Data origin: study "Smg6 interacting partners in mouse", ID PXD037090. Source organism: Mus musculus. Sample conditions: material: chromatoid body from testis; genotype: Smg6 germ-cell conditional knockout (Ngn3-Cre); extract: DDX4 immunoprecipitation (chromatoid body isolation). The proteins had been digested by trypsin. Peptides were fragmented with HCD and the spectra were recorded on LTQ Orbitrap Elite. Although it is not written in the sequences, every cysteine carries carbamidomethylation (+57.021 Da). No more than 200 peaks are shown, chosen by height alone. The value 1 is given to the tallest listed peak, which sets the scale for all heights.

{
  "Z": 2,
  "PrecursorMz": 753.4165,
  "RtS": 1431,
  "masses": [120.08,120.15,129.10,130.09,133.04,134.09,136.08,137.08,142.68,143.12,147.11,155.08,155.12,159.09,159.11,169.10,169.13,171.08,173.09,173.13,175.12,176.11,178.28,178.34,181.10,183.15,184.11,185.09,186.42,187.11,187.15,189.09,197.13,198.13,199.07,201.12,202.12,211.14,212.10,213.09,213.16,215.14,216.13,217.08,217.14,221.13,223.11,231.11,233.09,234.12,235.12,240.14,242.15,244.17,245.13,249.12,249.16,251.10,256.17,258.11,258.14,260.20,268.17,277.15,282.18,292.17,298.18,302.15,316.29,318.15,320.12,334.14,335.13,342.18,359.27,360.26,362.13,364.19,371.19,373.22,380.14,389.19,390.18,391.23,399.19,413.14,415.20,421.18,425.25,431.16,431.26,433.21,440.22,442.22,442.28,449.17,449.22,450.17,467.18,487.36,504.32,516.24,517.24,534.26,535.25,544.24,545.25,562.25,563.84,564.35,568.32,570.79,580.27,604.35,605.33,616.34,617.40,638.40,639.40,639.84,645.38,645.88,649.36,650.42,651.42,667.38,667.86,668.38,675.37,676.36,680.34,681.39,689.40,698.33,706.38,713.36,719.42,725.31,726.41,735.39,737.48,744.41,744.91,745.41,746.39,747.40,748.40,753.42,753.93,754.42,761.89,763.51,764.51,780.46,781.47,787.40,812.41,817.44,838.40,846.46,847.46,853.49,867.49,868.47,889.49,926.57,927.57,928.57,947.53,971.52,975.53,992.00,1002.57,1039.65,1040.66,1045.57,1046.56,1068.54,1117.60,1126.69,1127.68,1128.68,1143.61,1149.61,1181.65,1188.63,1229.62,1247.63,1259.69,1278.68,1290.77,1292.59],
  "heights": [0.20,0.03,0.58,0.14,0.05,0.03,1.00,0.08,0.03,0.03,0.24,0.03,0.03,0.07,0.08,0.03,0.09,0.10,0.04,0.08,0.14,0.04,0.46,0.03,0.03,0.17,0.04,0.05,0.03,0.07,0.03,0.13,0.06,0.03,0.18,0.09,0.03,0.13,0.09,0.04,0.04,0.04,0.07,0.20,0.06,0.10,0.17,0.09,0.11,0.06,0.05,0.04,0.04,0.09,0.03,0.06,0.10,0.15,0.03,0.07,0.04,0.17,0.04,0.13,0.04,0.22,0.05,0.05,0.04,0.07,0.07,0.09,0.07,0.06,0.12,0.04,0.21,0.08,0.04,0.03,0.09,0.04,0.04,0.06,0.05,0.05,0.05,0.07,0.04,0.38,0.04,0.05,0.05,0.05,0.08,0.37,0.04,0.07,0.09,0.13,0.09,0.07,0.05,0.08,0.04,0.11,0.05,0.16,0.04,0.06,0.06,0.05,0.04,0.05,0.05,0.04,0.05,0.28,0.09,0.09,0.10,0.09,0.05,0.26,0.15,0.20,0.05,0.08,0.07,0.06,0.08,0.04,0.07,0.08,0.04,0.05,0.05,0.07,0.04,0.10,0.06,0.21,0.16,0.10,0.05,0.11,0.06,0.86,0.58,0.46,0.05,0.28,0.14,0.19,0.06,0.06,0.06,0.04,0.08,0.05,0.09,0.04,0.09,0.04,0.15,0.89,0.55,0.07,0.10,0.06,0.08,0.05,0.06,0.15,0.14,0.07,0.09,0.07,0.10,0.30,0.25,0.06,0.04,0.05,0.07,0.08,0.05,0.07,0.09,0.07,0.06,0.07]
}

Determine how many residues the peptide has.
Number of residues: 12.

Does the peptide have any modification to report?
The answer is no.

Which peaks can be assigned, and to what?
147.11 y1
260.20 y2
359.27 y3
487.36 y4
650.42 y5
763.51 y6
926.57 y7
1039.65 y8
1126.69 y9
563.84 y9^2
645.38 y10^2
217.08 b2
380.14 b3
467.18 b4
129.10 y1-H2O
130.09 y1-NH3
199.07 b2-H2O
362.13 b3-H2O
449.17 b4-H2O
562.25 b5-H2O
725.31 b6-H2O
838.40 b7-H2O
189.09 a2
744.41 p-H2O^2
173.13 int. SI-CO
201.12 int. SI
213.16 int. VL
223.11 int. SY-CO
233.09 int. SY-H2O
249.16 int. IY-CO
251.10 int. SY
277.15 int. IY
292.17 int. YK
364.19 int. YSI
391.23 int. YKV
440.22 int. YIY
504.32 int. IYKV
568.32 int. YIYK
136.08 immonium Y
137.08 immonium Y M+1
450.17 b4-H2O M+1
645.88 y10^2 M+1
651.42 y5 M+1
744.91 p-H2O^2 M+1
764.51 y6 M+1
927.57 y7 M+1
928.57 y7 M+2
1040.66 y8 M+1
1127.68 y9 M+1
1128.68 y9 M+2

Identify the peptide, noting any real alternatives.
ESYSIYIYKVLK - 99%

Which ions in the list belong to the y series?
y1, y2, y3, y4, y5, y6, y7, y8, y9 and y10.

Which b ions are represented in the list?
b2, b3 and b4.